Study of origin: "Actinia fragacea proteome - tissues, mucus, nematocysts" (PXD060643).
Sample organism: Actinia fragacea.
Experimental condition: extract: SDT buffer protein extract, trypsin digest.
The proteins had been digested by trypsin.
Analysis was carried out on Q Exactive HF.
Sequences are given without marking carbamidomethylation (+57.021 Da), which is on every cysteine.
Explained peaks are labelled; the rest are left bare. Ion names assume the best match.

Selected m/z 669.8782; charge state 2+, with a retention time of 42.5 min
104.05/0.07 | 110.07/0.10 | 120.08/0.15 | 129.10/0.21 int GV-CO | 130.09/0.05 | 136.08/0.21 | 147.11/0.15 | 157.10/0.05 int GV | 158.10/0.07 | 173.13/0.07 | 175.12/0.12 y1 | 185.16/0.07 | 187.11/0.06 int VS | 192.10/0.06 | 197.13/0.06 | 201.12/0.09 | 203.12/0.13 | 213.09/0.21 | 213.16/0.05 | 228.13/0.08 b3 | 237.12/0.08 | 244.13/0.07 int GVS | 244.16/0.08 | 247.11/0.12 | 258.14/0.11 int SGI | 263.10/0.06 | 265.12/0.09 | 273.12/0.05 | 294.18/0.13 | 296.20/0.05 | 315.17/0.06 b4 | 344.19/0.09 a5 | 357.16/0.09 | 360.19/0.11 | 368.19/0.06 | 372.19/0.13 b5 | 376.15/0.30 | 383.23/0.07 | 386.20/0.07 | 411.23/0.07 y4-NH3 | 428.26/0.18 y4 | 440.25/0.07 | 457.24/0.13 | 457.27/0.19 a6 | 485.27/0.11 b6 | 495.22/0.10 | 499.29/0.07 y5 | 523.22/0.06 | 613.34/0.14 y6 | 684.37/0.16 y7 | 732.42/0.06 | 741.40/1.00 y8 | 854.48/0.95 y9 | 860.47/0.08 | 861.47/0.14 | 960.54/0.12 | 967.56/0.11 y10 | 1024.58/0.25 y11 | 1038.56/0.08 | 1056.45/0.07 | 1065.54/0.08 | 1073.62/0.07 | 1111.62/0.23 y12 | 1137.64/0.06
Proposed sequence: AGVSGILGANAPGVR
Conf.: 99%
Alternative assignments: none
Modified residues: none
Molecular formula: C57H99N19O18
Monoisotopic mass: 1337.7415 Da
Precursor mass error: +0.2 ppm
Matched intensity: 52%
Backbone bonds with an ion: 10 of 14
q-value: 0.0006
Source protein: Scaffold attachment factor B1-like isoform X1 (LOC116296390, A0A6P8I6C1)
Location: 931-945
Measured neutral mass: 1337.742 Da